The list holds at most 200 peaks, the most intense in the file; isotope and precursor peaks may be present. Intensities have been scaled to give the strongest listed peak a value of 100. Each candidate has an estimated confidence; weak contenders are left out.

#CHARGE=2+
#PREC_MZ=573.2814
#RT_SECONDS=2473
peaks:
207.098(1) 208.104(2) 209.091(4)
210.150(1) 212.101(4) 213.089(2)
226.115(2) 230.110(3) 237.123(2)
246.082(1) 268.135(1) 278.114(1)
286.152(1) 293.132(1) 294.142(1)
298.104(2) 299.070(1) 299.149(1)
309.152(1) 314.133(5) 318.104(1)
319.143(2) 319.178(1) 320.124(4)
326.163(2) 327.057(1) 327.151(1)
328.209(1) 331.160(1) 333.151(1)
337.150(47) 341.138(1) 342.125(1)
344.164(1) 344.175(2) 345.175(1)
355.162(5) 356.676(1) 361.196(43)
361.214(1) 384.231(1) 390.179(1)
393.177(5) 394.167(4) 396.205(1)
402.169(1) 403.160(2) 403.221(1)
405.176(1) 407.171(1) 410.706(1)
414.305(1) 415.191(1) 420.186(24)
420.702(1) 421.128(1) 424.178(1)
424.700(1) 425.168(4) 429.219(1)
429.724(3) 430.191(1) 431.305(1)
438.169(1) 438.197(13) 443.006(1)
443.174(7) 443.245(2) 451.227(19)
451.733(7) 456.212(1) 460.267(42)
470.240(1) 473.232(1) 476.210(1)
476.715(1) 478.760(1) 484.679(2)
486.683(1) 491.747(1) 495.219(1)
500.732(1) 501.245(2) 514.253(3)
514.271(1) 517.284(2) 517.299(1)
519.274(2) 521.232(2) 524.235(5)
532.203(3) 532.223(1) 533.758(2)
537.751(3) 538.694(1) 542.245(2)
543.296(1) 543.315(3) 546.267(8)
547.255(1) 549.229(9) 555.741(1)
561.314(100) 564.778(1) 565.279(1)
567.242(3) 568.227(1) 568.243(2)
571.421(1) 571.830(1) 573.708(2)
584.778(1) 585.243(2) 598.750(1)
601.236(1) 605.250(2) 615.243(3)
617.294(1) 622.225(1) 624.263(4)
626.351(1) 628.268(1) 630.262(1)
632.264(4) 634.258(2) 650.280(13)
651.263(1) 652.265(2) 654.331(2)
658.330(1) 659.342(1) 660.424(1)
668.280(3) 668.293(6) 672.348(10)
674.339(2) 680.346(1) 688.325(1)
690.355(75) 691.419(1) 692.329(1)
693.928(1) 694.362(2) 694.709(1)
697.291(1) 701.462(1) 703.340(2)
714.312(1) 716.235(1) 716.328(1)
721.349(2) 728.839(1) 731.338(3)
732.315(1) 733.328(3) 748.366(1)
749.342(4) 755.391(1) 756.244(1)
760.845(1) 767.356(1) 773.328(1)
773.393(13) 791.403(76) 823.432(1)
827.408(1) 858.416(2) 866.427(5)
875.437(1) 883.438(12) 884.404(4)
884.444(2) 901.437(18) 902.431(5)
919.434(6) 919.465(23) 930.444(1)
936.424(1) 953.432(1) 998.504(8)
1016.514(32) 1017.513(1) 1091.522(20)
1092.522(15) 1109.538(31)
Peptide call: EPQTETVWR - 99%
Mods: none; Elemental formula: C50H76N14O17; Monoisotopic mass: 1144.5513 Da; Error: -2.7 ppm; Bond coverage: 7 of 8; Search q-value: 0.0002; From protein: Elongation factor G (fusA, B8H414); Residues: 113-121; Measured neutral mass: 1144.548 Da; Termini: one end was not made by the enzyme
Identified fragments:
- b(2)-18, 209.091
- internal-VW, 286.152
- b(3)-18, 337.150
- y(2)-17, 344.175
- y(2)-17 iso1, 345.175
- b(3), 355.162
- y(2), 361.196
- y(6)^2, 396.205
- b(4)-18, 438.197
- y(3)-17, 443.245
- y(7)-18^2, 451.227
- b(4), 456.212
- y(3), 460.267
- y(4)-18, 543.296
- y(4), 561.314
- parent-17^2, 564.778
- parent-17^2 iso1, 565.279
- b(5)-18, 567.242
- b(5)-17, 568.227
- b(5)-18 iso1, 568.243
- b(5), 585.243
- b(6)-18, 668.293
- y(5)-18, 672.348
- y(5), 690.355
- b(7)-18, 767.356
- y(6)-18, 773.393
- y(6), 791.403
- y(7)-18, 901.437
- y(7), 919.465
- b(8)-18, 953.432
- y(8)-18, 998.504
- y(8), 1016.514
- y(8) iso1, 1017.513

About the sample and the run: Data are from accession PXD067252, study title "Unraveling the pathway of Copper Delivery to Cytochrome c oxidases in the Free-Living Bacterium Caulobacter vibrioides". Taxonomy: Caulobacter vibrioides NA1000. Sample conditions: strain: NA1000; material: whole cells. Digestion: trypsin. The experiment used timsTOF Pro as its mass spectrometer.